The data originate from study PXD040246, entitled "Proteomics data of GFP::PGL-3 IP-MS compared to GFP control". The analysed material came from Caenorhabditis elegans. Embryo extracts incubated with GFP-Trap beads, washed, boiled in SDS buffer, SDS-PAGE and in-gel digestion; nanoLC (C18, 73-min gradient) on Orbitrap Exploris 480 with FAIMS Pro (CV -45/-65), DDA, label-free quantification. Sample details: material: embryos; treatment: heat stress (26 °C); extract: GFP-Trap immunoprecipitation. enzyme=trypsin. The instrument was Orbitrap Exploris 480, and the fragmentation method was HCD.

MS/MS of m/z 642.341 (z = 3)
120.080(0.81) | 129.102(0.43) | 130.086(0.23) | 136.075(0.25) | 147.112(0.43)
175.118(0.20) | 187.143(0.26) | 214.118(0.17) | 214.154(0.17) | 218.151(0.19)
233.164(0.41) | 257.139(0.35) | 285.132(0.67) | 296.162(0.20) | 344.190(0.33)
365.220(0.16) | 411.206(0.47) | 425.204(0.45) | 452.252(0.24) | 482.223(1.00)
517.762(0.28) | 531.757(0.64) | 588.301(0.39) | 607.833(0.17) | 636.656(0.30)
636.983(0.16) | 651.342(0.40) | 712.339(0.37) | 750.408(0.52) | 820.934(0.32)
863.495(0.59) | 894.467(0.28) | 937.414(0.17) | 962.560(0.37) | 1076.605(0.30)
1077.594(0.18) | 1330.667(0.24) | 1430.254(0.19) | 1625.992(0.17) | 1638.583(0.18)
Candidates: {"HFIEQGHNVLVAQSFAK": "99%"}
Formula: C88H133N25O24; Calculated mass: 1923.9955 Da; Intensity explained: 71%; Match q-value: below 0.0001; Species: Caenorhabditis elegans; Residues whose order the peaks leave open: I3-G6, A12-Q13
Explained peaks: 147.112 = y1 +K, 218.151 = y2 +A, 365.220 = y3 +F, 452.252 = y4 +S, 651.342 = y6 +AQ, 750.408 = y7 +V, 863.495 = y8 +L, 962.560 = y9 +V, 1076.605 = y10 +N, 820.934 = y15++, 894.467 = y16++ +F, 285.132 = b2 +HF, 712.339 = b6, 425.204 = b7++ +H, 482.223 = b8++ +N, 531.757 = b9++ +V, 588.301 = b10++ +L, 129.102 = y1-H2O, 130.086 = y1-NH3, 257.139 = a2, 636.656 = precursor-NH3+++, 214.118 = int. NV, 120.080 = imm. F